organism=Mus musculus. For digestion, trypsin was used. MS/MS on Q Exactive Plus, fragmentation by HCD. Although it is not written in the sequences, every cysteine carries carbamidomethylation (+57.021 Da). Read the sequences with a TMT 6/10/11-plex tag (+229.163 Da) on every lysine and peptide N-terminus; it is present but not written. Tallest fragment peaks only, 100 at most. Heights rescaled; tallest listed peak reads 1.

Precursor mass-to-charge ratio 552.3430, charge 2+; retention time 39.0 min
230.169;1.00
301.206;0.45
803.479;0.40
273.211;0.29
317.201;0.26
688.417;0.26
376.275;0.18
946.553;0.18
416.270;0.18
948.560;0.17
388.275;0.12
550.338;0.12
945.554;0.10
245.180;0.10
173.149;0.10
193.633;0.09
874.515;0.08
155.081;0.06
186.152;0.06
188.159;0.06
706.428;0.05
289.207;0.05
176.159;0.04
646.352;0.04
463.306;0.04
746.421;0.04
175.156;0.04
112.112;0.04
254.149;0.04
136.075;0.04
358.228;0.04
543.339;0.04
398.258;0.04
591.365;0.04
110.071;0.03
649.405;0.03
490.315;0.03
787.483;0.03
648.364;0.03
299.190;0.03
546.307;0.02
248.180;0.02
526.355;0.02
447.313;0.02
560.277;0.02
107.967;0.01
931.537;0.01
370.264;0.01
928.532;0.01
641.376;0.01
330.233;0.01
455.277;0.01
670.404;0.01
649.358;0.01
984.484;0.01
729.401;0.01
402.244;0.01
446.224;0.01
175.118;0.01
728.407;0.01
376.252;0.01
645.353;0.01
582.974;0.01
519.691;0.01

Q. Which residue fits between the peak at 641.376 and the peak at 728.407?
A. It works out to 87.031, which fits serine (S) (residue mass 87.032).

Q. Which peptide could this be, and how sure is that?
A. APGVSSK
Certainty: secure

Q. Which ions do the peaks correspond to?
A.
  230.169 whole tag
  254.149 internal PGV
  273.211 a1
  301.206 b1
  370.264 a2
  376.275 y1
  398.258 b2
  402.244 y6^2
  455.277 b3
  463.306 y2
  543.339 precursor-H2O^2
  550.338 y3
  641.376 b5
  649.405 y4
  688.417 y5-H2O
  706.428 y5
  728.407 b6
  803.479 y6

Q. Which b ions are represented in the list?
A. b1, b2, b3, b5 and b6.